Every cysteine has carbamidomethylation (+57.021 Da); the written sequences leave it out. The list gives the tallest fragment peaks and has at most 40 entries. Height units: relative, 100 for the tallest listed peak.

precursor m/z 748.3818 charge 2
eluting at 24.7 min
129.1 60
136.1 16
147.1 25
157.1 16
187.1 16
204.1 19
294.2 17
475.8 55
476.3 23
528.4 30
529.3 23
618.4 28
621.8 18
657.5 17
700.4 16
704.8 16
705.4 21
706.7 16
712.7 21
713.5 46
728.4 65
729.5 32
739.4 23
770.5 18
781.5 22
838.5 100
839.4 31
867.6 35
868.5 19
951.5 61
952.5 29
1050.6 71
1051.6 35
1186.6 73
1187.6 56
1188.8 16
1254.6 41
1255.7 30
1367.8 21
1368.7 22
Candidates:
1. KIEELDLSEYEK	probable
Elemental formula: C66H106N14O25; Monoisotopic mass: 1494.7454 Da; Matched intensity: 27%; Bonds covered: 4 of 11; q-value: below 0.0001; Protein: Sulfatase (Nmar_0154, A9A1T1); Species: Nitrosopumilus maritimus; Residues whose order the peaks leave open: E3-D6, L7-E11
Fragment assignments: y1 (147.1), y10 (1254.6), y11 (1367.8), b6 (728.4), y1-H2O (129.1), a6 (700.4), parent-H2O++ (739.4), immonium Y (136.1), b6 M+1 (729.5), y10 M+1 (1255.7), y11 M+1 (1368.7)

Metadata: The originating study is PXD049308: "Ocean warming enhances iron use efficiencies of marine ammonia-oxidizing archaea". Sample species: Nitrosopumilus maritimus SCM1. Digestion was done with trypsin. Instrument for these spectra: Orbitrap Fusion. The fragment scans are low resolution (about ±0.5 m/z).